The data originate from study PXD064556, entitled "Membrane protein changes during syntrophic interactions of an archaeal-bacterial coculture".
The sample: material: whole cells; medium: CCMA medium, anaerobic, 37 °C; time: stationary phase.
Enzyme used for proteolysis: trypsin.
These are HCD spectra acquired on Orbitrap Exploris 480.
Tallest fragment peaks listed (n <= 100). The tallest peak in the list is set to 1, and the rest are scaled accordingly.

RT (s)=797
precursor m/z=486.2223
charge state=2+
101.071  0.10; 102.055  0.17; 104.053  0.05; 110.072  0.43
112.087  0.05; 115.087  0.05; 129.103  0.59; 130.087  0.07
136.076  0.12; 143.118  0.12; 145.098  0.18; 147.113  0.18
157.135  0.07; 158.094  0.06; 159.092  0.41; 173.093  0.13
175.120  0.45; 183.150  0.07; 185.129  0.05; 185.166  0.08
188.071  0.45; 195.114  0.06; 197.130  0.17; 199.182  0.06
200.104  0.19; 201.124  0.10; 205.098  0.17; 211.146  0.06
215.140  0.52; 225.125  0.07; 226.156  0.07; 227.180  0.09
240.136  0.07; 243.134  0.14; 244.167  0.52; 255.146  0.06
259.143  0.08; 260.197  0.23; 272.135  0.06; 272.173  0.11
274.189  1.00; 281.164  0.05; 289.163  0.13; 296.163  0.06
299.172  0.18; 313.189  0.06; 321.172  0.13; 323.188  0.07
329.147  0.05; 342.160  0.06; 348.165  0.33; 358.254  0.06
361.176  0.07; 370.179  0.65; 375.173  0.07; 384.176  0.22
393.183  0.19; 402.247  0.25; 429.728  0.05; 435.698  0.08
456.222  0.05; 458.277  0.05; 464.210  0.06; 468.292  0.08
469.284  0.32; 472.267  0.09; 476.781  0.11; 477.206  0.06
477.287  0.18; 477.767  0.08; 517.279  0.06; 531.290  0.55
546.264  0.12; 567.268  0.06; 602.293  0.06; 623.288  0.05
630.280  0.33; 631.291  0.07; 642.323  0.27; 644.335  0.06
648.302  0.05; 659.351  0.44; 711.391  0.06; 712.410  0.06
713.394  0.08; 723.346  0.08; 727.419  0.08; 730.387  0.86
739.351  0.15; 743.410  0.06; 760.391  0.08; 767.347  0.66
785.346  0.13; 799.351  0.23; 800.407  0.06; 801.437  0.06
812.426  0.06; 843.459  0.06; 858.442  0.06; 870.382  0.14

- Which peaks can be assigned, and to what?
  imm. E (102.055), imm. H (110.072), imm. R-NH3 (112.087), a2 (145.098), imm. W (159.092), b2 (173.093), y1 (205.098), y2 (342.160), b7-H2O++ (375.173), b7++ (384.176), y7++ (435.698), a6 (602.293), b6 (630.280), a7 (739.351), b7 (767.347), y6 (799.351), y7 (870.382)

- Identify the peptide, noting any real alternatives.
  TADREGHW
Match confidence: 0.85
Other possibilities: another sequence or form (0.15)

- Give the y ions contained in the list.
  y1, y2, y6 and y7.